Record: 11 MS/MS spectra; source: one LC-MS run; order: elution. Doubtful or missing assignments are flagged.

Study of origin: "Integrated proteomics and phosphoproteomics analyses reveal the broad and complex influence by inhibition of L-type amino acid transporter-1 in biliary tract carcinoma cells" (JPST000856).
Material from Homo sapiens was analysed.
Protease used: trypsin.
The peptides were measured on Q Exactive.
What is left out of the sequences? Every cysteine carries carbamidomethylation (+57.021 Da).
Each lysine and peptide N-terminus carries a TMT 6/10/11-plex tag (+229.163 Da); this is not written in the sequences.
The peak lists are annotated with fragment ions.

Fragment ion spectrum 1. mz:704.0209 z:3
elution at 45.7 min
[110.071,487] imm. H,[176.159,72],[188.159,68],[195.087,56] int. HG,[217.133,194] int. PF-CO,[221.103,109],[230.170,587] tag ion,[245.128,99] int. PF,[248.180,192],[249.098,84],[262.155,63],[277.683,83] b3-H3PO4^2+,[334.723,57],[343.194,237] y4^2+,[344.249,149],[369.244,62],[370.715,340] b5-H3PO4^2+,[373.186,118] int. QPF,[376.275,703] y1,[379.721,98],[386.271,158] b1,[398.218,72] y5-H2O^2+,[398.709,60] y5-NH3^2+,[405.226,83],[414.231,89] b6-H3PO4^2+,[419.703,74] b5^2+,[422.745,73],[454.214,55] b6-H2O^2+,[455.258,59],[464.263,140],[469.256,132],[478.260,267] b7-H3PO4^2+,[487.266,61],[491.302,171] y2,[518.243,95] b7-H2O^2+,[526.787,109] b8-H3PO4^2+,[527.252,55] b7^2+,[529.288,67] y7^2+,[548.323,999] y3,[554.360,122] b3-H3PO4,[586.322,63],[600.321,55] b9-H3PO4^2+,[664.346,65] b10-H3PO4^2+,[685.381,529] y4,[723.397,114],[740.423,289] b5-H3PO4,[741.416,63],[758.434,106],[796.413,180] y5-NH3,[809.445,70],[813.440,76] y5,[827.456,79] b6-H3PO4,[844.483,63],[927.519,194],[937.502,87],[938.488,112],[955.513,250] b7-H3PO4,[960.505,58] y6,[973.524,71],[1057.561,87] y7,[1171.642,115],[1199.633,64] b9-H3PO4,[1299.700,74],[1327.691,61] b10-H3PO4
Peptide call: RVS(ph)ADSQPFQHGDK, high; RVSADS(ph)QPFQHGDK, very low
The fragments leave the site open.

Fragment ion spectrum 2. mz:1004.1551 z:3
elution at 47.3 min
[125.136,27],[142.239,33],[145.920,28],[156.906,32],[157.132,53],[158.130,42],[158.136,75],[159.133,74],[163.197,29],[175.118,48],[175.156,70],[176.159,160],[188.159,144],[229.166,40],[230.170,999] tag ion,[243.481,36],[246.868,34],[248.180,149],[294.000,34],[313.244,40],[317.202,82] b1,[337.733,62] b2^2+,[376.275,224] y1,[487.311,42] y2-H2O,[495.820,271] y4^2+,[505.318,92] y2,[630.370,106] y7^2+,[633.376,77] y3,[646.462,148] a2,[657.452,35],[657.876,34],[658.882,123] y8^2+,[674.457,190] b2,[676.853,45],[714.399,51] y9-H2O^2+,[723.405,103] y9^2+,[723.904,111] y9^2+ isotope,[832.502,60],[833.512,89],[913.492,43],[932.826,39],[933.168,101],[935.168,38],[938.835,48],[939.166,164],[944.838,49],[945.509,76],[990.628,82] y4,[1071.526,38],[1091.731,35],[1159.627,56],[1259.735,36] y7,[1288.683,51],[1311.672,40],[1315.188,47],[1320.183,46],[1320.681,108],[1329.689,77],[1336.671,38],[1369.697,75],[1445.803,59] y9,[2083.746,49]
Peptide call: SKPS(ph)SS(ph)EEDEGPGDKQEK, very low; SKPS(ph)S(ph)SEEDEGPGDKQEK, very low; SKPSS(ph)S(ph)EEDEGPGDKQEK, very low
The fragments leave the site open.

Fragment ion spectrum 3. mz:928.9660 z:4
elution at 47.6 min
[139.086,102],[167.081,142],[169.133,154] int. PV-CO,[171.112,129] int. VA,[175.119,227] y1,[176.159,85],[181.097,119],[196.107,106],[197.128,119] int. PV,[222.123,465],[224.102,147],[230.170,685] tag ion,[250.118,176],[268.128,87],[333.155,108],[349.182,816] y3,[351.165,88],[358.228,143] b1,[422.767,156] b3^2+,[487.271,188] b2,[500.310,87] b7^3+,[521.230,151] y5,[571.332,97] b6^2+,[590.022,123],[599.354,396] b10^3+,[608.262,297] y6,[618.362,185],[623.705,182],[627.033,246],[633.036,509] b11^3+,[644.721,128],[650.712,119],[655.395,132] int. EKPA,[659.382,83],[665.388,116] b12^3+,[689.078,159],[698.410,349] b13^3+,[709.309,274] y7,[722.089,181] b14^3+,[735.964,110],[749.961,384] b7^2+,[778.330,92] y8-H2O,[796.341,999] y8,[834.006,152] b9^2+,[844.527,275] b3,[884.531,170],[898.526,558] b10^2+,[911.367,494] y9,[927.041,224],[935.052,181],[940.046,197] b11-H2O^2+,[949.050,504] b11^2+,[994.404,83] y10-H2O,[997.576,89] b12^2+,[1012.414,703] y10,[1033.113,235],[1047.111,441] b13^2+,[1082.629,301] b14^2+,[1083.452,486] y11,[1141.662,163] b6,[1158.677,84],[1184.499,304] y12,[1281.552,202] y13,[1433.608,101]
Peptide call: QEKPAEKPAETPVATS(ph)PTATDSTSGDSSR, high; QEKPAEKPAETPVAT(ph)SPTATDSTSGDSSR, very low
The fragments leave the site open.

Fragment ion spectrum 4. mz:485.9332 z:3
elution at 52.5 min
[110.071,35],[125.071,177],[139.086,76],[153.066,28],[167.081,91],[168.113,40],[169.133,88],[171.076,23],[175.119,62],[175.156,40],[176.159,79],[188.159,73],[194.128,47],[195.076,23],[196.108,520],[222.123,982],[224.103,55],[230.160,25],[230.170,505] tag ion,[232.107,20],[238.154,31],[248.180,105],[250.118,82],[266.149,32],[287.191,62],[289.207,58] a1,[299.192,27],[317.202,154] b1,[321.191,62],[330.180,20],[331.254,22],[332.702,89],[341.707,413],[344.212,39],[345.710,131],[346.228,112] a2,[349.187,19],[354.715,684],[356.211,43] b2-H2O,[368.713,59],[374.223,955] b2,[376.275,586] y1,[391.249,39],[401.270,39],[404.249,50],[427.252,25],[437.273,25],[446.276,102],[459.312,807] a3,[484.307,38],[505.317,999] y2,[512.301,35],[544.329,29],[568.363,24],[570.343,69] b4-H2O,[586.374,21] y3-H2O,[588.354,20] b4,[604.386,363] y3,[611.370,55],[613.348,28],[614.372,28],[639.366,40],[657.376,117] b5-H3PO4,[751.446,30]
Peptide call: SGITS(ph)PVEK, high

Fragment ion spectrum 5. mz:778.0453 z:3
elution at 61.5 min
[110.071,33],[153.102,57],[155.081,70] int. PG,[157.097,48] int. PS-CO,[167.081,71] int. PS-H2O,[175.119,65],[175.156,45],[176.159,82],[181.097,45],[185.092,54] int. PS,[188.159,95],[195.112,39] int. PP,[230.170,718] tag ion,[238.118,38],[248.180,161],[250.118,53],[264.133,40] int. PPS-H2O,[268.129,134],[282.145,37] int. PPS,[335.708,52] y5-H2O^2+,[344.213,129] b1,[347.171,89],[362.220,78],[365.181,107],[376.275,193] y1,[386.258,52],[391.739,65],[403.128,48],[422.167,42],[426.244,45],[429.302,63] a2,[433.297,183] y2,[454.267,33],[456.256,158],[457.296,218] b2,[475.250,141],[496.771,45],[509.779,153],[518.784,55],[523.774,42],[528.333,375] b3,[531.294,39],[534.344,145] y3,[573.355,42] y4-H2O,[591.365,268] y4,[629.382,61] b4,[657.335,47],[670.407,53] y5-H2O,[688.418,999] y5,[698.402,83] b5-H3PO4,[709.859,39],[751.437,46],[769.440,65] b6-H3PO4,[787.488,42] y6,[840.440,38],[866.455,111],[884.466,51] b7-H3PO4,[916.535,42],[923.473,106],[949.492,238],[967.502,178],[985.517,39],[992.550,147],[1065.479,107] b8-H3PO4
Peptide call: NLATS(ph)ADT(ph)PPSTVPGTGK, moderate; NLATS(ph)ADTPPS(ph)TVPGTGK, very low; NLATS(ph)ADTPPST(ph)VPGTGK, very low
The fragments leave the site open.

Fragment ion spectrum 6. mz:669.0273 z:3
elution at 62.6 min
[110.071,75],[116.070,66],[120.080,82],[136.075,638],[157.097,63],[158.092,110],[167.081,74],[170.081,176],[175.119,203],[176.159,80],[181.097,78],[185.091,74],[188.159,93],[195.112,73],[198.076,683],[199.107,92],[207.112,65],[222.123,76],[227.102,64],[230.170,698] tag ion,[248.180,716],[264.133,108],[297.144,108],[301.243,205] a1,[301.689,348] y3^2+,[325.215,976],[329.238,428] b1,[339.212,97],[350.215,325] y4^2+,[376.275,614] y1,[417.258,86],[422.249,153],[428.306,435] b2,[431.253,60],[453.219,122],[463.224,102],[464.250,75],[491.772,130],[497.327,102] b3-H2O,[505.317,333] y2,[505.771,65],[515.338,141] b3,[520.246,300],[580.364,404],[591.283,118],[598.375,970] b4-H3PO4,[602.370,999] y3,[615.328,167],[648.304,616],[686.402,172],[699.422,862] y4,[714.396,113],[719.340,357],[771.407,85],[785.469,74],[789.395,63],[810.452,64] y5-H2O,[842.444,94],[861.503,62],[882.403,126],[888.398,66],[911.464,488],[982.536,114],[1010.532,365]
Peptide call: VVST(ph)PPSVTEPPEK, high

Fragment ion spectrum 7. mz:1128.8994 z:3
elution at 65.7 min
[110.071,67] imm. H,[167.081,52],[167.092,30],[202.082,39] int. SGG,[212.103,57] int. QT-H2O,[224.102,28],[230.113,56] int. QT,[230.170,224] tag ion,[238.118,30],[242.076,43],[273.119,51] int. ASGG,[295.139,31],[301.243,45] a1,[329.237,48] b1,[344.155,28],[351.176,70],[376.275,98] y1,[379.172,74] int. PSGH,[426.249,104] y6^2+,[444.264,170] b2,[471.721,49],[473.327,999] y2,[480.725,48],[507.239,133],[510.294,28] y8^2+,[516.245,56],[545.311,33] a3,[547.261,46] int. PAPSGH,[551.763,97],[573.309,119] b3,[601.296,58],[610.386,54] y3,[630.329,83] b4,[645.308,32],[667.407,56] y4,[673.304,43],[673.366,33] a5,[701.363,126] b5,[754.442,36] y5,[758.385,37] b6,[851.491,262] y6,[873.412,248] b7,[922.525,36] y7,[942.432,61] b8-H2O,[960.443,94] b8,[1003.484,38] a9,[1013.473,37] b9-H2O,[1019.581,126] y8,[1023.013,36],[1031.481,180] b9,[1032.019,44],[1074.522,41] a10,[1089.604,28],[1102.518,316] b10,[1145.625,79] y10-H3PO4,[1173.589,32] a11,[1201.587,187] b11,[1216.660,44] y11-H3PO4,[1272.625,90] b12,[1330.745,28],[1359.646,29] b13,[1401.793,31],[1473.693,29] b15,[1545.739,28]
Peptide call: VDEGAGDSAAVASGGAQTLALAGS(ph)PAPSGHPK, very high

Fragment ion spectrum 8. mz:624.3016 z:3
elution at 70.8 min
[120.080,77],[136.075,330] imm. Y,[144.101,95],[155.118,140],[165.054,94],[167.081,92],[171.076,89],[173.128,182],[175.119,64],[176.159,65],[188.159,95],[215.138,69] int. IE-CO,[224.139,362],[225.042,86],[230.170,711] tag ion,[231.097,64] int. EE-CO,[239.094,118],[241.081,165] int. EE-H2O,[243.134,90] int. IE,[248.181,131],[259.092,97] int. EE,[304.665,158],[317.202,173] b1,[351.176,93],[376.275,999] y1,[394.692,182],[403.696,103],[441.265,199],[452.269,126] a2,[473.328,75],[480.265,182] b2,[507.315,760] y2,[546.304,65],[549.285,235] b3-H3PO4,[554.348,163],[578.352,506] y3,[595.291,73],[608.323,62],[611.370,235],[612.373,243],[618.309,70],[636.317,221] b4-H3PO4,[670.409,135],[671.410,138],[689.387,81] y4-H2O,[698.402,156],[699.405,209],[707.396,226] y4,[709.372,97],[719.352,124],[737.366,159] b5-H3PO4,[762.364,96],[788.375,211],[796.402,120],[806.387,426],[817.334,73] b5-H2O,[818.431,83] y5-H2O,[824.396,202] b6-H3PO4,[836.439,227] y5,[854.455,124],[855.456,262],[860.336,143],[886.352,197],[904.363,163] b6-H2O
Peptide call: SYS(ph)STSIEEAMK, high; SYSS(ph)TSIEEAMK, very low
The fragments leave the site open.

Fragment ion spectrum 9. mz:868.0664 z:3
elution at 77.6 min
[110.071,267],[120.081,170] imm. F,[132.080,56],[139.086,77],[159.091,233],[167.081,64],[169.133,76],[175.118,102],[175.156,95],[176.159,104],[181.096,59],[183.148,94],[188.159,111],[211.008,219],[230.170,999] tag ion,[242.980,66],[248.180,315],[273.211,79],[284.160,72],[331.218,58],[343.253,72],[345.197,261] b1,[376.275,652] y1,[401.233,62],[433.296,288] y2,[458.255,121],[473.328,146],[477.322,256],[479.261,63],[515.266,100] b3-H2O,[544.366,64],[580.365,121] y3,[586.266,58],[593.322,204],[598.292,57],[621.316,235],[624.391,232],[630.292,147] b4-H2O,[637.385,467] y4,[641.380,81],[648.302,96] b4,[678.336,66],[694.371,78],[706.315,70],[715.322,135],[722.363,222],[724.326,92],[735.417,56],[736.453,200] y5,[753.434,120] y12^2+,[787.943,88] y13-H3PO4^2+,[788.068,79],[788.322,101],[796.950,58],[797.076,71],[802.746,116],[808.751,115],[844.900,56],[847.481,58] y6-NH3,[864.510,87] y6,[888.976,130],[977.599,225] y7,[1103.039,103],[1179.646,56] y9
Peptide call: DTSDS(ph)DS(ph)RGLSDLQVGFGK, low; DTS(ph)DSDS(ph)RGLSDLQVGFGK, very low; DTS(ph)DS(ph)DSRGLSDLQVGFGK, very low; DT(ph)SDSDS(ph)RGLSDLQVGFGK, very low
The fragments leave the site open.

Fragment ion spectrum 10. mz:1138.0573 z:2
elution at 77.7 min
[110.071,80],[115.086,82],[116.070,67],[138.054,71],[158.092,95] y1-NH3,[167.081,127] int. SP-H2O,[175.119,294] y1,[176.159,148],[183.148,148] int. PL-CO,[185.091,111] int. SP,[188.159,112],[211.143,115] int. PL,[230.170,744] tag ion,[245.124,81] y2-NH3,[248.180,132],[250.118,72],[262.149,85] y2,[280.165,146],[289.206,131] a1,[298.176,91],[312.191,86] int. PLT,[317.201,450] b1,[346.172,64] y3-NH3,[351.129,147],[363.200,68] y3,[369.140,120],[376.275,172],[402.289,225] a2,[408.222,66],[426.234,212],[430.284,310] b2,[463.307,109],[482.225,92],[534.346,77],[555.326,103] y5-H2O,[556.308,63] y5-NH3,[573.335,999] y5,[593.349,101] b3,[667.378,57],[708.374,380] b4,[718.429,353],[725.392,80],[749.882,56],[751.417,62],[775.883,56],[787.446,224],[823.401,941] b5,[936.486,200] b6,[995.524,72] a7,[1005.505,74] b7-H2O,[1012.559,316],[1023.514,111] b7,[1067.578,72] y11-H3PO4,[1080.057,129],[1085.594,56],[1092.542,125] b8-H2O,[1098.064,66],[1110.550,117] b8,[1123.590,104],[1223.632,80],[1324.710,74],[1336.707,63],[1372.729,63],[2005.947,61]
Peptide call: SIYDDISSPGLGST(ph)PLTSR, low; SIYDDISS(ph)PGLGSTPLTSR, low; SIYDDISSPGLGS(ph)TPLTSR, very low
The fragments leave the site open.

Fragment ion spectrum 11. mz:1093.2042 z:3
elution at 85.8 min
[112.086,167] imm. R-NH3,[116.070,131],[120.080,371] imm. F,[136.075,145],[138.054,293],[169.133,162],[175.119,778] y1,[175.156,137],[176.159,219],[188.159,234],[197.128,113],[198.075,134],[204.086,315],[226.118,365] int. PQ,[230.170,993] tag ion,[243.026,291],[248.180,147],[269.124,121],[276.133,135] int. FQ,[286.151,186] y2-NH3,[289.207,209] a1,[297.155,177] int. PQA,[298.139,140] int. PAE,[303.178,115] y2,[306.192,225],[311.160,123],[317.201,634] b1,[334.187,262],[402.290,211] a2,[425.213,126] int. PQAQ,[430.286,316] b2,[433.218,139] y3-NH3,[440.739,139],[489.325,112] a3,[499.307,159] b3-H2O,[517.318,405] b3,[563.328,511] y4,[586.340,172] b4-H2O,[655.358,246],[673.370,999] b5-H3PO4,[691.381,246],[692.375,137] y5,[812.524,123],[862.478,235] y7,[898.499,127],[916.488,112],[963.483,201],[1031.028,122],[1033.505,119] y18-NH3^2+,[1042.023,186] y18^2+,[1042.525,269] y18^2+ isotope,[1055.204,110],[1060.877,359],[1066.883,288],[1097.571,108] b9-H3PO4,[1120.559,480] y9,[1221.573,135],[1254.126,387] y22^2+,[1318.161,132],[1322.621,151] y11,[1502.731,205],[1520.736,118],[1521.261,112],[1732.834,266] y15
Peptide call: SLSSS(ph)PQAQPPRPAELSDEEVAELFQR, high; SLSS(ph)SPQAQPPRPAELSDEEVAELFQR, very low
The fragments leave the site open.